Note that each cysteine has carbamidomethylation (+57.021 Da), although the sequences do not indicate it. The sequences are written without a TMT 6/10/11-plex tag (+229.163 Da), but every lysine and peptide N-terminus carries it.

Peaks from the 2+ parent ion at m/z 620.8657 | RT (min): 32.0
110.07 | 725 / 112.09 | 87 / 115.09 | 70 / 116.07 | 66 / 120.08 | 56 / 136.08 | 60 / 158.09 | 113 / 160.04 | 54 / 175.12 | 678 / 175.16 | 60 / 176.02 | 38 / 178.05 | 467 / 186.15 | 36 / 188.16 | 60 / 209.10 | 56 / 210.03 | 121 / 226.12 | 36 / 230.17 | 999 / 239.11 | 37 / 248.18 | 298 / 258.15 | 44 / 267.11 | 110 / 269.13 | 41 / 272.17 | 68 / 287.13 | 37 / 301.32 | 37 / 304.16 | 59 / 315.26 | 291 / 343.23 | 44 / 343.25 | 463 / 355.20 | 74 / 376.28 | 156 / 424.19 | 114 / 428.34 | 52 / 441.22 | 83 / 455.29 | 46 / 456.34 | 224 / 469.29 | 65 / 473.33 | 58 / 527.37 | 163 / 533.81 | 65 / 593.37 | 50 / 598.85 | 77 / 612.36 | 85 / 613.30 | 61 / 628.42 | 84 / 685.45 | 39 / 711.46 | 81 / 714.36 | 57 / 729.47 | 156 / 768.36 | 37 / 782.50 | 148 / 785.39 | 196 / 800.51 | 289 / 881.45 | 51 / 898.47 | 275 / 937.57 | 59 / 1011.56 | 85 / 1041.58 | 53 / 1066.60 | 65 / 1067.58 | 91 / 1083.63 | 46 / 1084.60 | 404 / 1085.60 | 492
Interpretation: LIATTAHER, 0.99
Modifications: only the fixed ones; Mass error: +2.4 ppm; Residues whose order the peaks leave open: none
Annotated peaks:
| m/z | ion |
|---|---|
| 175.12 | y1 |
| 304.16 | y2 |
| 441.22 | y3 |
| 613.30 | y5 |
| 714.36 | y6 |
| 785.39 | y7 |
| 898.47 | y8 |
| 343.25 | b1 |
| 456.34 | b2 |
| 527.37 | b3 |
| 628.42 | b4 |
| 729.47 | b5 |
| 800.51 | b6 |
| 937.57 | b7 |
| 469.29 | b7++ |
| 533.81 | b8++ |
| 158.09 | y1-NH3 |
| 287.13 | y2-NH3 |
| 424.19 | y3-NH3 |
| 768.36 | y7-NH3 |
| 881.45 | y8-NH3 |
| 711.46 | b5-H2O |
| 782.50 | b6-H2O |
| 315.26 | a1 |
| 428.34 | a2 |
| 612.36 | precursor-NH3++ |
| 209.10 | internal AH |
| 239.11 | internal HE-CO |
| 267.11 | internal HE |
| 110.07 | imm(H) |
| 112.09 | imm(R-NH3) |
| 230.17 | whole tag |

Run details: Proteins were cut into peptides with trypsin.